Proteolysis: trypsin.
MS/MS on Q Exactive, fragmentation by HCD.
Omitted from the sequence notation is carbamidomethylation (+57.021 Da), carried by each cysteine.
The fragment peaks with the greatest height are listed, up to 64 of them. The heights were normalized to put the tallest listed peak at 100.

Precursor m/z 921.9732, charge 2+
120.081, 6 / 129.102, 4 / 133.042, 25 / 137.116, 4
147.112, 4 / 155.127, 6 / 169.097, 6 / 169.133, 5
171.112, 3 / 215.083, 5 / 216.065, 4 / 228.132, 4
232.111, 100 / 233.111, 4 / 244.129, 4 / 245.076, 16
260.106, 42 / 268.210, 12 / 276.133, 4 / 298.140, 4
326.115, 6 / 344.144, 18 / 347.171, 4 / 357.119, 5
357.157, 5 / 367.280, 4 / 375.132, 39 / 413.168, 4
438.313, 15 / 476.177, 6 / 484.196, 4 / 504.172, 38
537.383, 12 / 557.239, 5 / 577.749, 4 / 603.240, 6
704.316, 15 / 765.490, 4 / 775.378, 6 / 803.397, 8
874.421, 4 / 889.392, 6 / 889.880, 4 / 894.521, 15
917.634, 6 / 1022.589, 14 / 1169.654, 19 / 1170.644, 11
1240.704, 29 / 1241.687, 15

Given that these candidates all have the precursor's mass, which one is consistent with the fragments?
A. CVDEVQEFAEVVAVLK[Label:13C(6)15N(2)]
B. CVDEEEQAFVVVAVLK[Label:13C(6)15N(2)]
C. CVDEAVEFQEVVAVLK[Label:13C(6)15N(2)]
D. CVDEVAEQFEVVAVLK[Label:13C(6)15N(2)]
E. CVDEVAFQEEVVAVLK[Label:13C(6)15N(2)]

E; CVDEVAFQEEVVAVLK[Label:13C(6)15N(2)]. Matched fragment ions of the b and y series: 11 for A, 8 for B, 10 for C, 12 for D and 14 for E.

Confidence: 99%
Ion assignments:
120.081  immonium F
133.042  a1+
137.116  y1-H2O+
155.127  y1+
171.112  int(VA)
232.111  a2+
245.076  int(DE)
260.106  b2+
268.210  y2+
276.133  int(FQ)
344.144  int(VDE)
347.171  int(AFQ)
357.119  b3-H2O+
367.280  y3+
375.132  b3+
438.313  y4+
476.177  a4+
504.172  b4+
537.383  y5+
603.240  b5+
765.490  y7+
894.521  y8+
1022.589  y9+
1169.654  y10+
1240.704  y11+